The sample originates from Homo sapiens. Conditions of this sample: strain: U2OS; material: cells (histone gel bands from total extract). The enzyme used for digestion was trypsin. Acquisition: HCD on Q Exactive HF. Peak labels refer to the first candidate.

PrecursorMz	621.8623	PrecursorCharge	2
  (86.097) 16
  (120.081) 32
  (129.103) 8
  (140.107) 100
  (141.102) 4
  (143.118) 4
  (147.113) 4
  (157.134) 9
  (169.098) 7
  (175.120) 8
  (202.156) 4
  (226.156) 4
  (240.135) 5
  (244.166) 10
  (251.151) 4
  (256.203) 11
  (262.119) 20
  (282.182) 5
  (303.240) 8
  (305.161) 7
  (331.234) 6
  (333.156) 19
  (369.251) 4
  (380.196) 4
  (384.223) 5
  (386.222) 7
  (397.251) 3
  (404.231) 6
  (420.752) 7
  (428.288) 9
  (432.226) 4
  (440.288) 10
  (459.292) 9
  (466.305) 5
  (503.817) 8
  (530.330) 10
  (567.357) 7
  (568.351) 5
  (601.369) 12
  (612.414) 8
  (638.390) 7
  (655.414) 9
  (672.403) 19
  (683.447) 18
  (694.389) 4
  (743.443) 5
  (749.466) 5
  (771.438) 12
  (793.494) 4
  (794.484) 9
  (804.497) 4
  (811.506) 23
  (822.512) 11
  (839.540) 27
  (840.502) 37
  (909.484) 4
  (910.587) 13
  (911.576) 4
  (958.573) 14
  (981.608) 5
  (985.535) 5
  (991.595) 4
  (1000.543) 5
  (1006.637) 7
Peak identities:
120.081  Imm-F
811.506  y6
262.119  b3
333.156  b4
683.447  y5
440.288  int AK[Propionyl]K[Propionyl]
244.166  y2
428.288  y3
794.484  y6-17
612.414  y4
129.103  y1-18
305.161  a4
404.231  a5
384.223  int QAK[Propionyl]
981.608  y8
568.351  int QAK[Propionyl]K[Propionyl]
466.305  int K[Propionyl]K[Propionyl]P
226.156  y2-18
147.113  y1
432.226  b5
Plausible peptides:
  GGFAVQAK[Propionyl]K[Propionyl]PK 90%
Mods: propionylation on K8 and propionylation on K9 | Chemical formula: C58H95N15O15 | Explained intensity: 31% | Backbone bonds with an ion: 8 of 10 | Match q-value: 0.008 | Source protein: Ribosome biogenesis protein BRX1 homolog (BRIX1, Q8TDN6) | Taxon: Homo sapiens | Observed mass: 1241.710 Da | Residues the ladder does not order: G1-F3